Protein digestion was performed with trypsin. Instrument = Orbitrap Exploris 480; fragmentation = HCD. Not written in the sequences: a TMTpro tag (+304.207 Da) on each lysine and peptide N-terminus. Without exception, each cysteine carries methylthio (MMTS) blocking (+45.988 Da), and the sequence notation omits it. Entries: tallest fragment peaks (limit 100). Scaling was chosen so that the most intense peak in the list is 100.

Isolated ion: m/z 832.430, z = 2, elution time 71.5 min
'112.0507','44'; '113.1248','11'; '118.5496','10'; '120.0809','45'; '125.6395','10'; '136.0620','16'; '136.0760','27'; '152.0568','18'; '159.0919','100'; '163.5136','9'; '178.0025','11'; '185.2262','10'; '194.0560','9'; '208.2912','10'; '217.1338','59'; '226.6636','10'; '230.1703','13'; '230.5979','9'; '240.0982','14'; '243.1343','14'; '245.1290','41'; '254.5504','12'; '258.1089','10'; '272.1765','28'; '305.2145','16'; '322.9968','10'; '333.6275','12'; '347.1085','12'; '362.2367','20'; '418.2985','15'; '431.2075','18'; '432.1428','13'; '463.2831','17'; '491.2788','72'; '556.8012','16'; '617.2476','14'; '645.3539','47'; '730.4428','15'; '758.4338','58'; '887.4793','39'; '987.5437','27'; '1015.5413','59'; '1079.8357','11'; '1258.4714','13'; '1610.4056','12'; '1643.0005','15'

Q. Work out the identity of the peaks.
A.
ion	m/z
Imm-F	120.0809
Imm-W	159.0919
int PF-CO	217.1338
int EQ-H2O	240.0982
int LE	243.1343
int PF	245.1290
int EQ	258.1089
cleaved tag	305.2145
b1	362.2367
int PFW	431.2075
a2	463.2831
b2	491.2788
b4	645.3539
a5	730.4428
b5	758.4338
b6	887.4793
a7	987.5437
b7	1015.5413

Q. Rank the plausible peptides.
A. GEPGLEQPFWIS - 99%

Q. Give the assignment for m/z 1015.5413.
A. Identity of m/z 1015.5413: b7 - the first 7 residues (GEPGLEQ), charge 1+.

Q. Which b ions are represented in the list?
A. b1, b2, b4, b5, b6 and b7.

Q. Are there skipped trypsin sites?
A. No missed cleavages.

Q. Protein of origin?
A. U3 small nucleolar RNA-interacting protein 2 (RRP9, O43818), residues 369 to 380.